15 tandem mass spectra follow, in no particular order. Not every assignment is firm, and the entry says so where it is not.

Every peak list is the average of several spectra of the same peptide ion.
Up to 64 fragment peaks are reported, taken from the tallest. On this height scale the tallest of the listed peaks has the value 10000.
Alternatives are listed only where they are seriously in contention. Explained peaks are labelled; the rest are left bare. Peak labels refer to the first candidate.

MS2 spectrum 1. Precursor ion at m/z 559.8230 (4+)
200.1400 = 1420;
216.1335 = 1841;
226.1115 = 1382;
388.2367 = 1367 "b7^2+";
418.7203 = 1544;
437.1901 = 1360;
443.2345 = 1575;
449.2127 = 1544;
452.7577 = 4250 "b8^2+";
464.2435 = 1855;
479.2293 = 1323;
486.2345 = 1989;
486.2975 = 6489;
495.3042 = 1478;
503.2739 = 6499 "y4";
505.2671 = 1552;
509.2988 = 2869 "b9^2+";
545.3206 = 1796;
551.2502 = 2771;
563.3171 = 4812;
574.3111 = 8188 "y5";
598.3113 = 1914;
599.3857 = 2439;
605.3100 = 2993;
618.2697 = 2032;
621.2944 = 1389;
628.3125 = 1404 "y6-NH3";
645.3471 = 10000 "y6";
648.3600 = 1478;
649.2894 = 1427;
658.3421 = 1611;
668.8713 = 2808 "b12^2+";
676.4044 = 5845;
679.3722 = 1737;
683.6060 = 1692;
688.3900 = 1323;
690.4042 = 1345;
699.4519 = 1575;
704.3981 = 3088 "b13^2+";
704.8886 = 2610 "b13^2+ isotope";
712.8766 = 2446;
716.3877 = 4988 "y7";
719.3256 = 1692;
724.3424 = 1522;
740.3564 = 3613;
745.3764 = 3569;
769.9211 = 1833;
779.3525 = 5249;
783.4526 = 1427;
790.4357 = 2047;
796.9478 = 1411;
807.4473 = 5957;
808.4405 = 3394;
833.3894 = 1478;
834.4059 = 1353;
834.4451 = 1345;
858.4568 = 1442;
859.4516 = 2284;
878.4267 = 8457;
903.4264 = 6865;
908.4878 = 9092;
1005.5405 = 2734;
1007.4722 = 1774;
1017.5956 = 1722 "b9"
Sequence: KITVPVHELVYGALAAADLQK (0.90)
Explained intensity: 27%

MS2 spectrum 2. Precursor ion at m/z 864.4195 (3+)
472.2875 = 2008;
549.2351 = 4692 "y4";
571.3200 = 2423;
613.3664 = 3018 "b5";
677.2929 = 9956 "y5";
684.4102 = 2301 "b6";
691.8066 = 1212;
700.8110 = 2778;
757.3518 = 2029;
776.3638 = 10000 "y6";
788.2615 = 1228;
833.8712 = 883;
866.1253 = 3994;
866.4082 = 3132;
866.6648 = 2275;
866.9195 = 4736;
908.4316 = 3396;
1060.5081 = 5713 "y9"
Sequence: LC(+57.02)LLLADSGDDGSTIGNLVQQDMR (0.90)
Explained intensity: 54%

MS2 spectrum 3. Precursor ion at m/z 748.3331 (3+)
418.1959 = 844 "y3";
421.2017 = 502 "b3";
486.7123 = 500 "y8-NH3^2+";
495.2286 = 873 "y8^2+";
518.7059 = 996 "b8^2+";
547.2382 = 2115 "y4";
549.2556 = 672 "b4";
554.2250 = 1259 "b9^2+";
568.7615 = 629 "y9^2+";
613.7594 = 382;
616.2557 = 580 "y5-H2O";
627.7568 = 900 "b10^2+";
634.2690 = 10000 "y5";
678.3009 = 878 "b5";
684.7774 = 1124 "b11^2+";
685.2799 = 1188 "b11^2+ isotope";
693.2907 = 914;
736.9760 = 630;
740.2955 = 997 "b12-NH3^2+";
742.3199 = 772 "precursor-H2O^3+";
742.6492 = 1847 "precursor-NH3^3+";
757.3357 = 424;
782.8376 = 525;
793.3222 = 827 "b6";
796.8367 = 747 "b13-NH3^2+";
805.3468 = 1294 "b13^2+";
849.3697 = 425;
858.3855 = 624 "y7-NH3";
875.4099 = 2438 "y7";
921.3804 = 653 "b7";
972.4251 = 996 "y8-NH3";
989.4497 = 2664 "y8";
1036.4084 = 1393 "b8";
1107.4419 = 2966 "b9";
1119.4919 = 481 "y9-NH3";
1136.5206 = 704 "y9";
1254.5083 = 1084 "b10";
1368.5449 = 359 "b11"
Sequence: KYEQEDQDAFNQLSEQDR (0.99)
Explained intensity: 93%

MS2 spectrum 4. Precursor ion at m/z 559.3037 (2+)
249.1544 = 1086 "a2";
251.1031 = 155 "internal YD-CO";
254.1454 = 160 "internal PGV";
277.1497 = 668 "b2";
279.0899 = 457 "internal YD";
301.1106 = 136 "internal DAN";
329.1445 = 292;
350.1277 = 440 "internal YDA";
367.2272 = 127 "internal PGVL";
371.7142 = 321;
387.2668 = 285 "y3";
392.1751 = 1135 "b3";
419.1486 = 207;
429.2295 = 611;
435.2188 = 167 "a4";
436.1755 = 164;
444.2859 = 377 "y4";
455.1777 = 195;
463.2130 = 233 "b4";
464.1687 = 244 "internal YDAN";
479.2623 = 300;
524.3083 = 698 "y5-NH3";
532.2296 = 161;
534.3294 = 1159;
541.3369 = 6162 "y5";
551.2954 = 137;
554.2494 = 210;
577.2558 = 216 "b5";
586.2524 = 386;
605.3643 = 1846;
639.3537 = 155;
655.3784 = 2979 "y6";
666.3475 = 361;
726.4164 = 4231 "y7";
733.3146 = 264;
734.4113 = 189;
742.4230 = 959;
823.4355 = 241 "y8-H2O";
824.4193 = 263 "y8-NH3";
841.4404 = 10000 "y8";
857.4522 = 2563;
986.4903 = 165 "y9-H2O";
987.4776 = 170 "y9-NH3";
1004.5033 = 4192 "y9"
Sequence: IYDANPGVLR (0.99)
Explained intensity: 77%

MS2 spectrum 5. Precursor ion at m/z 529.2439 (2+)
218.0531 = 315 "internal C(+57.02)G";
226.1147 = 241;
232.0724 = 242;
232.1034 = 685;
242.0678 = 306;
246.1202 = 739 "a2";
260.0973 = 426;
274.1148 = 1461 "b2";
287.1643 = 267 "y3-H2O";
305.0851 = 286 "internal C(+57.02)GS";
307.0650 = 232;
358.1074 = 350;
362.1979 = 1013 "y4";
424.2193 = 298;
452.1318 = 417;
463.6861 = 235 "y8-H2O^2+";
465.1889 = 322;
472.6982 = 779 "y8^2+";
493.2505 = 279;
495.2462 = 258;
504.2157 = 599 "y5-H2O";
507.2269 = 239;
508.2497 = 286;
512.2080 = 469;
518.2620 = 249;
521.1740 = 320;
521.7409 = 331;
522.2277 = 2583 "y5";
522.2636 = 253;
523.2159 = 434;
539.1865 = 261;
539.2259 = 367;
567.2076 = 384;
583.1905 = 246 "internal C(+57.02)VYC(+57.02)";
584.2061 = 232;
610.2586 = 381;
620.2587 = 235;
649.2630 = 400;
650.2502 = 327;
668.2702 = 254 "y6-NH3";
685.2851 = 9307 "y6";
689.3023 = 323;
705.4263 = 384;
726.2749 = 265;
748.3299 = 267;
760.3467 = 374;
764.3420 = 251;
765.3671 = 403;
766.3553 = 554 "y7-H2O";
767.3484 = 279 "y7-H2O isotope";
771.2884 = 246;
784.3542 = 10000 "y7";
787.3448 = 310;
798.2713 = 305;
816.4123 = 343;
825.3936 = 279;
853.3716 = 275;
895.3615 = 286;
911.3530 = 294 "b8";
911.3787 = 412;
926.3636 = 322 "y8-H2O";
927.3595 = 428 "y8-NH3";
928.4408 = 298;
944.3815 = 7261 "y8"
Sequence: IC(+57.02)VYC(+57.02)GSAK (0.99)
Explained intensity: 72%

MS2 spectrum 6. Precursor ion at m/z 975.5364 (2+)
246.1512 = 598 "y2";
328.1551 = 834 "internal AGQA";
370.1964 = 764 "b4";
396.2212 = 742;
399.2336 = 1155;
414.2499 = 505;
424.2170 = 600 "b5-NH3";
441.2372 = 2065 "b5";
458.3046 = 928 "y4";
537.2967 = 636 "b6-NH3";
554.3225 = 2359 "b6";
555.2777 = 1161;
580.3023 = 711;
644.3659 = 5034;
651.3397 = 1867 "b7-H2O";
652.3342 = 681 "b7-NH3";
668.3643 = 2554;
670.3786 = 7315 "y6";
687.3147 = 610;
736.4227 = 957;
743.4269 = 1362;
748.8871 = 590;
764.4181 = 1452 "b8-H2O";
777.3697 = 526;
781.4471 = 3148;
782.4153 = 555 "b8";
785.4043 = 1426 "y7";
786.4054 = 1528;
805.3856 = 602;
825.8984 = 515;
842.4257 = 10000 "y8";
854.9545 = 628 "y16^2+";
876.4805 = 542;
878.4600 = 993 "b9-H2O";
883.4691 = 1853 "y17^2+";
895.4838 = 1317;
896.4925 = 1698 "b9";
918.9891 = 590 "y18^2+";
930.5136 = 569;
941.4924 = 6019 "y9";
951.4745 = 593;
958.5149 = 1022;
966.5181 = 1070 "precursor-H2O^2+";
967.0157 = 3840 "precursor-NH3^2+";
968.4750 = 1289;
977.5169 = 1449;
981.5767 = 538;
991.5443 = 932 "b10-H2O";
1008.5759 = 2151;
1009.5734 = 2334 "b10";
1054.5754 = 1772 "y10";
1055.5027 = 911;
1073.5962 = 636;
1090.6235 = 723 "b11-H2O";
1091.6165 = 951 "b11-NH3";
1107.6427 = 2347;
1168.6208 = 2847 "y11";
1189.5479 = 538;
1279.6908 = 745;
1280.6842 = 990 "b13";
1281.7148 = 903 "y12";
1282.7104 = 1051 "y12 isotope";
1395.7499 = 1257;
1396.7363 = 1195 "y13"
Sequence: LAGQALN(+0.98)LNLVGDPDLVAR (0.65); else LAGQALNLN(+0.98)LVGDPDLVAR (0.35)
The site of the modification is ambiguous.

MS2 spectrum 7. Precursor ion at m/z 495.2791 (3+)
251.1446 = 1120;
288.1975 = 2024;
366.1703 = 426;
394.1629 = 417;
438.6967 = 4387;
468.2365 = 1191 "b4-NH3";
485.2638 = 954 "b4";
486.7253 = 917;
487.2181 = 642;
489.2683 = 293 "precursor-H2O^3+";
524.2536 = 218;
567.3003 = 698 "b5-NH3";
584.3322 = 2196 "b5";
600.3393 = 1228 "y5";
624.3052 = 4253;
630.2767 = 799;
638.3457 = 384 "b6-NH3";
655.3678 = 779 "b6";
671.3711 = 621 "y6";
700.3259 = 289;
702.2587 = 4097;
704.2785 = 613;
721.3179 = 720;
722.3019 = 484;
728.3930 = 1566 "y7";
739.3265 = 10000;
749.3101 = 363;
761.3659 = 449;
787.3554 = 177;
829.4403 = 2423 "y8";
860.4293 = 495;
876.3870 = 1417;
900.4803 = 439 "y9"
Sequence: KIENVATGANNKPK (0.90)
Explained intensity: 27%

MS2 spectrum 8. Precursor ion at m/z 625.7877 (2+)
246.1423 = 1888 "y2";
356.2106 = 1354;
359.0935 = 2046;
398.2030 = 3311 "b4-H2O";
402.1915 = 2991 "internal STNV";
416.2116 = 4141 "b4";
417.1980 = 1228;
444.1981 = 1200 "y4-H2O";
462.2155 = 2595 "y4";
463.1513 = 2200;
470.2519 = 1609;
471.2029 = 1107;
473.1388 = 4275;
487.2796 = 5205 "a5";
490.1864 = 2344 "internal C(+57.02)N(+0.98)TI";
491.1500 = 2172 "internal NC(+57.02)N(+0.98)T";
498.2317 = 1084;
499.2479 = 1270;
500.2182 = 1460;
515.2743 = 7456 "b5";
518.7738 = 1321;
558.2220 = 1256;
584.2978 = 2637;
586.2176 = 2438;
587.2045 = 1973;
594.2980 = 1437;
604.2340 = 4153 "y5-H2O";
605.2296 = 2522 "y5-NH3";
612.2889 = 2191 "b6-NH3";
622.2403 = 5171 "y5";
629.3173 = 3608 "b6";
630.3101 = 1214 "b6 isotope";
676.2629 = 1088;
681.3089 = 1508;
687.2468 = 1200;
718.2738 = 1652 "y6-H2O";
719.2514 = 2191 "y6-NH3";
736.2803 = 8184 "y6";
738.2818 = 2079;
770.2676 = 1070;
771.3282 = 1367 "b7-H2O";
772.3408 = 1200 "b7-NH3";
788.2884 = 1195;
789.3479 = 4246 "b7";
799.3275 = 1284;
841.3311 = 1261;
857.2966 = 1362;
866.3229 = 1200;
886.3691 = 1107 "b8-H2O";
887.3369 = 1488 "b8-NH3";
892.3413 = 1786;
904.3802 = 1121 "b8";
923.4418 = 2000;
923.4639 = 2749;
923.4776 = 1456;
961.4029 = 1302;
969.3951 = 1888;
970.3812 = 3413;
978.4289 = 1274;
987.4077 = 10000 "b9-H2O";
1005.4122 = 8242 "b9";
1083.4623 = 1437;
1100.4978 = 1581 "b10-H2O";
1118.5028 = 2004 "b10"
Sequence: ISTNVNC(+57.02)N(+0.98)TIN (0.98)
Explained intensity: 62%

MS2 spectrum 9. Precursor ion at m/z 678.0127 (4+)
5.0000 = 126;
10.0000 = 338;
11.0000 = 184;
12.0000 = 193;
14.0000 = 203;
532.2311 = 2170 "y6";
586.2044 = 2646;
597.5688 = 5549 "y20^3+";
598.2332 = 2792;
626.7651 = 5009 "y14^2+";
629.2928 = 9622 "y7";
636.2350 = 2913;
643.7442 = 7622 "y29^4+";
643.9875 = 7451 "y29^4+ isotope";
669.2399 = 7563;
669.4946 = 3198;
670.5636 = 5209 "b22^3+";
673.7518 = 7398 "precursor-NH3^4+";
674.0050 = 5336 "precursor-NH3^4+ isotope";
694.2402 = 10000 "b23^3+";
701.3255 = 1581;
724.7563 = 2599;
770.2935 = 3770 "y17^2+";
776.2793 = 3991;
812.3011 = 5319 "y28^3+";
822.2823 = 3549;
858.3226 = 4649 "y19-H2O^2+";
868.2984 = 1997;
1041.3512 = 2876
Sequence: HHGGEGGGDDGGHGDDAGHGDDAPGGGDAR (0.60)

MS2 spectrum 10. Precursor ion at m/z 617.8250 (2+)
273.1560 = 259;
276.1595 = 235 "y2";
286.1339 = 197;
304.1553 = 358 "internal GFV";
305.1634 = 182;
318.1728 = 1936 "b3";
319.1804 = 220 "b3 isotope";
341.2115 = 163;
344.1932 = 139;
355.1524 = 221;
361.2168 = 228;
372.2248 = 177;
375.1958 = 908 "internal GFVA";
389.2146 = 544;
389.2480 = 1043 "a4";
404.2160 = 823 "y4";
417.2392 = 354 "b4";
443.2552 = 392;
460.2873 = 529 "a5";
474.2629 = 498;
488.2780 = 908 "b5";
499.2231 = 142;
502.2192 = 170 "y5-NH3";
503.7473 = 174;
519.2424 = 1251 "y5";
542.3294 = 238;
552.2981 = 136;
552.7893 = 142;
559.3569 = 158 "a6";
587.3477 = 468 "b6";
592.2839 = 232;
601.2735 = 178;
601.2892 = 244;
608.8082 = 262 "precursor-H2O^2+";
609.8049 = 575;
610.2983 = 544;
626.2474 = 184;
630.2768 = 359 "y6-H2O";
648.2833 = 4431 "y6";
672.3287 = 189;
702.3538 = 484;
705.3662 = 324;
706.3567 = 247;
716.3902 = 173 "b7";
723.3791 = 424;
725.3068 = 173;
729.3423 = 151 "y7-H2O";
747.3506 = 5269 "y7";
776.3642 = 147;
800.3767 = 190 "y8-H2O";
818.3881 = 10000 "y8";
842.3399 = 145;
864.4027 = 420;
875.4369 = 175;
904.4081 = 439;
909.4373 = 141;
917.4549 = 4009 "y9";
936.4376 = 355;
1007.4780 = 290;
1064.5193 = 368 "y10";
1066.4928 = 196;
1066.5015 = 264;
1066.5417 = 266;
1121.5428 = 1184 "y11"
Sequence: LGFVAVEDGATR (0.99)
Explained intensity: 77%

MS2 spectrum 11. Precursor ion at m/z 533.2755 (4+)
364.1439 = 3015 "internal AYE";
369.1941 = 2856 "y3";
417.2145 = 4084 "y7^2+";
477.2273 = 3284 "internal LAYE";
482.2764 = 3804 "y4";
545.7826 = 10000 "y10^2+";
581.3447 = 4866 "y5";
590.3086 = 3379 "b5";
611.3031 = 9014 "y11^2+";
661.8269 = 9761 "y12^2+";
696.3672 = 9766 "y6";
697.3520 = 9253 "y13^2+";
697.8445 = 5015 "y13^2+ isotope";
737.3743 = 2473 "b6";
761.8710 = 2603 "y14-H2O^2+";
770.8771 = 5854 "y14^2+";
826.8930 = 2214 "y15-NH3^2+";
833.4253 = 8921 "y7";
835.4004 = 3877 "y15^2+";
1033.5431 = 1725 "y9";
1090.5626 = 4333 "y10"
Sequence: ILAYEFATMGSLHDVLHGR (0.99)
Explained intensity: 100%

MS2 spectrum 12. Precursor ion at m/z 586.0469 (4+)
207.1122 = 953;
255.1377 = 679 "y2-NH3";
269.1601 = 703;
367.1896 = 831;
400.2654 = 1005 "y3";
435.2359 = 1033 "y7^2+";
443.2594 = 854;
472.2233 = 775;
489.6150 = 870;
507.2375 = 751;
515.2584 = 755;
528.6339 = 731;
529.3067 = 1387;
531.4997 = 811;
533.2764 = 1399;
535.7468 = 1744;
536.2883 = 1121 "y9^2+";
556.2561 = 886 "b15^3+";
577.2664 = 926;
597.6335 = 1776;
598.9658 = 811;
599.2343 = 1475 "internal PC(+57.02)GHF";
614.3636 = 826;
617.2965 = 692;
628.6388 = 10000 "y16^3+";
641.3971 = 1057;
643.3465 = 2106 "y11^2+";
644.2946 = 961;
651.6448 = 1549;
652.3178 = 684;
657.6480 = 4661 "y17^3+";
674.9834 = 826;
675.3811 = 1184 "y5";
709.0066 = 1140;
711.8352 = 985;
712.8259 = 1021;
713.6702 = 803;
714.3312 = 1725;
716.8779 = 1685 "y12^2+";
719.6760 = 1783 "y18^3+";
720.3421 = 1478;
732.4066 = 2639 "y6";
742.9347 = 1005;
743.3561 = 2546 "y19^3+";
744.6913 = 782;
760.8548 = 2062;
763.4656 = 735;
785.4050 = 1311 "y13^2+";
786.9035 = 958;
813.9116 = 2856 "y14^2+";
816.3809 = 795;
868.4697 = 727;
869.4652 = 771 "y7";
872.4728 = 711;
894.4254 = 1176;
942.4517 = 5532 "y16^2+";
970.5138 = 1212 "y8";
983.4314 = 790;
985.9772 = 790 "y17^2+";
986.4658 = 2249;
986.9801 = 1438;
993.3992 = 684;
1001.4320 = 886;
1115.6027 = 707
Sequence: LAWSPC(+57.02)GHFITTTHGFQKPR (0.99)
Explained intensity: 50%

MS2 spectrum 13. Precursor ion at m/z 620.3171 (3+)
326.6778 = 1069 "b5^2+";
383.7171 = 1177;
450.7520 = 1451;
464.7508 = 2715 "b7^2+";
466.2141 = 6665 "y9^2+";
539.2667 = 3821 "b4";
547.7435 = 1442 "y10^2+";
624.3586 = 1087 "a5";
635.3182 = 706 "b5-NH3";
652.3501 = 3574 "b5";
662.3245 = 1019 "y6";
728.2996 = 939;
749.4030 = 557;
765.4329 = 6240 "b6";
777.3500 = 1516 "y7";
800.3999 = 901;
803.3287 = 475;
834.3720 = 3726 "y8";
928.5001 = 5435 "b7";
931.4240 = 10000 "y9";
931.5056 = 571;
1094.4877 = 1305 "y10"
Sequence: KIC(+57.02)HILYPGDESLEGK (0.90)
Explained intensity: 89%

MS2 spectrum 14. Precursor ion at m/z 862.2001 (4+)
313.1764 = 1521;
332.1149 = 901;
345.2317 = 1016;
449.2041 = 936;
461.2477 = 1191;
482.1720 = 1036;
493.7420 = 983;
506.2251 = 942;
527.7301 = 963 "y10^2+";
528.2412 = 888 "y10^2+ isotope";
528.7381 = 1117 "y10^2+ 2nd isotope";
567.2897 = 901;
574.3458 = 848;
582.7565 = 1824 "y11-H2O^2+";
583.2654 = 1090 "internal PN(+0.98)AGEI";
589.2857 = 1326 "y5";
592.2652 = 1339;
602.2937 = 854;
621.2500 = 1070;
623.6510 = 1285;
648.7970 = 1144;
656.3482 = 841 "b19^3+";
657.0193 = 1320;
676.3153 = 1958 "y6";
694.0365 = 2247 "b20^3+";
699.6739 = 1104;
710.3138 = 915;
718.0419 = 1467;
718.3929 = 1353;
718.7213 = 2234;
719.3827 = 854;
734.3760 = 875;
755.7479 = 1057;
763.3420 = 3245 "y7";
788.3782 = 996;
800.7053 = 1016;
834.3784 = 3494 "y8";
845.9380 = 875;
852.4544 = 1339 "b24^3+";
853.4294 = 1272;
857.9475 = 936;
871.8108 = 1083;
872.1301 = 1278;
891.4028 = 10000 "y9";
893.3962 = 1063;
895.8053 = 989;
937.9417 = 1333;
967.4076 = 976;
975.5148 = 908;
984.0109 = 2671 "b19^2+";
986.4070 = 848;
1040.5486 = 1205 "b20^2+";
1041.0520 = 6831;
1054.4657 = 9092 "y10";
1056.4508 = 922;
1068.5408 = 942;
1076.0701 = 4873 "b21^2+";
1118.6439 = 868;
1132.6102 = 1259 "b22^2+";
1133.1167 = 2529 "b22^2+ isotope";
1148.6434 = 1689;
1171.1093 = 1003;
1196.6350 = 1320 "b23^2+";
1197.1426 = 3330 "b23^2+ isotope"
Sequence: ILGVHIMAPN(+0.98)AGEIIHEAVIALQYGASSEDVAR (0.90)
Explained intensity: 52%

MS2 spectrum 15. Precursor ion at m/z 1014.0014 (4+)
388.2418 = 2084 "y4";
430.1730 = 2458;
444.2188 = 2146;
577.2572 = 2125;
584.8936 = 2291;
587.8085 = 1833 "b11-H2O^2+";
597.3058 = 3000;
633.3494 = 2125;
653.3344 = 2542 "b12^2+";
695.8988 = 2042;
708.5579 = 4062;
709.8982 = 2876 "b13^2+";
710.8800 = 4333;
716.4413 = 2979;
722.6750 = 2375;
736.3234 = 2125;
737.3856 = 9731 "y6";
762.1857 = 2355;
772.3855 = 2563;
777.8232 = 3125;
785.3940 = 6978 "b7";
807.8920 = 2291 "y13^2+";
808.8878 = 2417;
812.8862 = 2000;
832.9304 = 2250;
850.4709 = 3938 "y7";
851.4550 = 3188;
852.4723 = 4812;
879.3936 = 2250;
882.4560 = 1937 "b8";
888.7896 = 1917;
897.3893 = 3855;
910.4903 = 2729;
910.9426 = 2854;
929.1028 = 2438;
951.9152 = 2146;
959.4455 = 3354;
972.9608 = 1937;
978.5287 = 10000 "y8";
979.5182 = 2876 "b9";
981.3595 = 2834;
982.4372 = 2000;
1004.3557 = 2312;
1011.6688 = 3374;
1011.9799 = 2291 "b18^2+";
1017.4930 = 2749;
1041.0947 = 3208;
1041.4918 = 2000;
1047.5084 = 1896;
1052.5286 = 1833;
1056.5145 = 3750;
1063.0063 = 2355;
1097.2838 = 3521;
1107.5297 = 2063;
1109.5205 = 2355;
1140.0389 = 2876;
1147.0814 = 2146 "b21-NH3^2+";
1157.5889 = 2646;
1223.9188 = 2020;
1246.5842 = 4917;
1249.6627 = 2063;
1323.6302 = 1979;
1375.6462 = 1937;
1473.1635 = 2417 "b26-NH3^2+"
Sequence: IKDEADLPPNVLLDESSWSSIEFC(+57.02)ESLQIWYAVAK (0.90)
Explained intensity: 29%

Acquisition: The sample was sourced from Zea mays. Spectra were acquired by CID fragmentation.